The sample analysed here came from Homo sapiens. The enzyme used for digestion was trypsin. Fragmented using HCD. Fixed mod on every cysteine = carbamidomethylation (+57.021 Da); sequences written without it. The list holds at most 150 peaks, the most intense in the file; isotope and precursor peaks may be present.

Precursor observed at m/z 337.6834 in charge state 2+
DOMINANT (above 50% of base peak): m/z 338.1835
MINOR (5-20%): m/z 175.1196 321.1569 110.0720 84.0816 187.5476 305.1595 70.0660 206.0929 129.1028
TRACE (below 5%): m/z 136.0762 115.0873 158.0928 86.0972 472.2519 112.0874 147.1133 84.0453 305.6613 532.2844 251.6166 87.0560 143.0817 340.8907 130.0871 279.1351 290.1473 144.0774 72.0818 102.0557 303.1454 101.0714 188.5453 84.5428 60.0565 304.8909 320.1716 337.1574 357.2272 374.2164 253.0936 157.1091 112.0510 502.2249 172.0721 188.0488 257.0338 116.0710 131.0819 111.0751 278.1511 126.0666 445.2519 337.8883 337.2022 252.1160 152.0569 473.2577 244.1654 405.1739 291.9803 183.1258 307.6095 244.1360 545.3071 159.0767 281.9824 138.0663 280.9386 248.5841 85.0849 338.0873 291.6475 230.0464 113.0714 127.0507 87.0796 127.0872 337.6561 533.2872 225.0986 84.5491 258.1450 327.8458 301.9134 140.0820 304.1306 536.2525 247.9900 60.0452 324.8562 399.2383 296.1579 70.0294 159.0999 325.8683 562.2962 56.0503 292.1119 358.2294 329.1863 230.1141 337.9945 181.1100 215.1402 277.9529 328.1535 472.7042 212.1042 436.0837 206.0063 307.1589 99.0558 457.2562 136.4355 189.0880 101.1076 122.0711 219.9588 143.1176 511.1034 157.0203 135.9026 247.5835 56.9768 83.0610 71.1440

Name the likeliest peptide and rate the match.
AASAAQR
How sure: probable, 85%
Not ruled out: none

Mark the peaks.
60.0452	immonium S
84.0453	immonium Q-NH3
101.0714	immonium Q
112.0874	immonium R-NH3
115.0873	a2
143.0817	b2
157.1091	y1-H2O
158.0928	y1-NH3
175.1196	y1
212.1042	b3-H2O
230.1141	b3
374.2164	y3
445.2519	y4
532.2844	y5
533.2872	y5 isotope